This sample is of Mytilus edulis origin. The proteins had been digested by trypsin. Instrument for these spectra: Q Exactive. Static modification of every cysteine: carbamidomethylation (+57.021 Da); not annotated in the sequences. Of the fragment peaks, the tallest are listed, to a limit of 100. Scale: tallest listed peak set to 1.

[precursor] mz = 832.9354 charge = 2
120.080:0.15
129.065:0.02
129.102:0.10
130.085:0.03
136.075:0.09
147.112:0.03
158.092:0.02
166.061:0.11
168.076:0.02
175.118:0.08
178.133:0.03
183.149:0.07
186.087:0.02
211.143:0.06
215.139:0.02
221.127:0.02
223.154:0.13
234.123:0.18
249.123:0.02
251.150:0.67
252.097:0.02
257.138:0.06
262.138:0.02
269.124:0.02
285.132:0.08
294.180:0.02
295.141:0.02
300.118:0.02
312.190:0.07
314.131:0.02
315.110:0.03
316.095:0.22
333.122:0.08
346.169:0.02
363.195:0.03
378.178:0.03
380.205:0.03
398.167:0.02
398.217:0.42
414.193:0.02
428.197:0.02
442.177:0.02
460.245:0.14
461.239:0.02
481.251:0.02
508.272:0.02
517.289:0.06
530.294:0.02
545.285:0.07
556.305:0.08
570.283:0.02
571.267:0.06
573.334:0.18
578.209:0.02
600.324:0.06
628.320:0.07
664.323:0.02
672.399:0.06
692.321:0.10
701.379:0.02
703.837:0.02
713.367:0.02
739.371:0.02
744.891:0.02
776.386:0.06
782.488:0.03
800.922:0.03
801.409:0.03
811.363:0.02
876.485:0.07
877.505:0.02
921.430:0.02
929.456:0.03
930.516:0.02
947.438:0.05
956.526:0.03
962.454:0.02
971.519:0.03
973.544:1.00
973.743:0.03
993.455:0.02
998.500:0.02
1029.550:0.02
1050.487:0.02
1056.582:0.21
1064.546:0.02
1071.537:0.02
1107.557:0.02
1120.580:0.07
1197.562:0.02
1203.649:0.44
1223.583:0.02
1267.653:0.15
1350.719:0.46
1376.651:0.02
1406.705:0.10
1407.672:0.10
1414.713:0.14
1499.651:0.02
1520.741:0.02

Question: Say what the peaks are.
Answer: y1 at 175.118, y3 at 363.195, y5 at 573.334, y6 at 672.399, y8 at 876.485, y9 at 973.544, y10 at 1120.580, y11 at 1267.653, y12 at 1414.713, y13^2 at 776.386, b2 at 251.150, b3 at 398.217, b4 at 545.285, b5 at 692.321, b8 at 993.455, y1-NH3 at 158.092, y3-NH3 at 346.169, y5-NH3 at 556.305, y10-CH4SO at 1056.582, y11-CH4SO at 1203.649, y12-CH4SO at 1350.719, b3-H2O at 380.205, b5-CH4SO at 628.320, a2 at 223.154, a4 at 517.289, a5 at 664.323, int PL-CO at 183.149, int PL at 211.143, int LT at 215.139, int HF-CO at 257.138, int HF at 285.132, int PLT-H2O at 294.180, int FF at 295.141, int PLT at 312.190, int FFM[Oxidation] at 442.177, imm(F) at 120.080

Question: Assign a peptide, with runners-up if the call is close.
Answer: LHFFM[Oxidation]PGFVPLTSR - 99%

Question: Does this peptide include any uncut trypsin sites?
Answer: None present.

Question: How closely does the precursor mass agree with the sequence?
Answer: The calculated value is m/z 832.9345, and the resulting error is +1.1 ppm.

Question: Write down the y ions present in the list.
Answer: y1, y3, y5, y6, y8, y9, y10, y11, y12 and y13.

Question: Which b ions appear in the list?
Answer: b2, b3, b4, b5 and b8.